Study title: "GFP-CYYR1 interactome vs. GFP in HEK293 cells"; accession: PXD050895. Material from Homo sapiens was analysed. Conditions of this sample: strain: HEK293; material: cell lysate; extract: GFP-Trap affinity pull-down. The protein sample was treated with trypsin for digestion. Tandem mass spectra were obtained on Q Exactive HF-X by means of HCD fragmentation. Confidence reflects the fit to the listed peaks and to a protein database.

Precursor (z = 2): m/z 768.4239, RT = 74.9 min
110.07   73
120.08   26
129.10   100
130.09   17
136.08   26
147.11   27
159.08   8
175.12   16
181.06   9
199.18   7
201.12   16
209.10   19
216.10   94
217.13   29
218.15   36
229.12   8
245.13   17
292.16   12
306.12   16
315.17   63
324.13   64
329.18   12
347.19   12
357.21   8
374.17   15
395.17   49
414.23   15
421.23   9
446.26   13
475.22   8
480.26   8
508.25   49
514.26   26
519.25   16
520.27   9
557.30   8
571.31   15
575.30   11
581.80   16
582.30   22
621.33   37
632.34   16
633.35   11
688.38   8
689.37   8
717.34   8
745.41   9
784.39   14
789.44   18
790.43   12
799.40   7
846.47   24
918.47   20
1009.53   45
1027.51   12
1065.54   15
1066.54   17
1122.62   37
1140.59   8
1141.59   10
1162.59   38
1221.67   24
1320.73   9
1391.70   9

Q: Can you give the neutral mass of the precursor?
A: It is 1534.833 Da, since (m/z − 1.00728) × 2 gives that value.

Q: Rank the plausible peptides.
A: SQVVLYTLLSQER 99%

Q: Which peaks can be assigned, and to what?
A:
| m/z | ion |
|---|---|
| 136.08 | imm(Y) |
| 175.12 | y1 |
| 216.10 | b2 |
| 315.17 | b3 |
| 329.18 | int LSQ |
| 414.23 | b4 |
| 519.25 | y4 |
| 632.34 | y5 |
| 745.41 | y6 |
| 846.47 | y7 |
| 1009.53 | y8 |
| 1122.62 | y9 |
| 1221.67 | y10 |

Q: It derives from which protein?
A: DNA replication ATP-dependent helicase/nuclease DNA2 (DNA2, P51530), residues 312 to 324.